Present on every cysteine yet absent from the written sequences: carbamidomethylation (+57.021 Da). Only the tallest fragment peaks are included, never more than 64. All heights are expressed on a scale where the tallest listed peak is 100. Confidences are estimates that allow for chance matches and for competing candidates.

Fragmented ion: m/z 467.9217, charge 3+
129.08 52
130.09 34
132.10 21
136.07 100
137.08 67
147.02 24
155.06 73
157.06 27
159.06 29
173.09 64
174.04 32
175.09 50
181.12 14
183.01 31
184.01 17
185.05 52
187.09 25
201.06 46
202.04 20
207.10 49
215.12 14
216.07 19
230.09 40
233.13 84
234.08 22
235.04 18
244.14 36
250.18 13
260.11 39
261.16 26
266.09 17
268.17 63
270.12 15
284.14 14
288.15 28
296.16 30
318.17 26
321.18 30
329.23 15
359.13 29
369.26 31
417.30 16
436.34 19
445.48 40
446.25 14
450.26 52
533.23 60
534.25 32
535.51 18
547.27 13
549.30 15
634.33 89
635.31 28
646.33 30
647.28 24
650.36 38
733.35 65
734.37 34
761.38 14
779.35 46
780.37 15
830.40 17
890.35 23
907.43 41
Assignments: 185.05 = y1 +R[Label:13C(6)15N(4)], 321.18 = y2 +K[Label:13C(6)15N(2)], 450.26 = y3 +E, 549.30 = y4 +V, 650.36 = y5 +T, 779.35 = y6 +E, 907.43 = y7 +Q, 761.38 = y6-H2O, 233.13 = a2, 136.07 = imm. Y, 780.37 = y6 iso1
Proposed sequence: FIAYQETVEK[Label:13C(6)15N(2)]R[Label:13C(6)15N(4)]
How sure: confident, 99%
PTMs: a heavy SILAC label on K10 and a heavy SILAC label on R11
Backbone bonds with an ion: 7 of 10
Protein match: HEAT repeat-containing protein 3 (HEATR3, Q7Z4Q2)
Protein positions: 667-677
Protein's organism: Homo sapiens
Residues the ladder does not order: F1-Y4

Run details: The sample under study is from Homo sapiens. Which instrument? Orbitrap Fusion. MS2 resolution: low (0.5 m/z tolerance).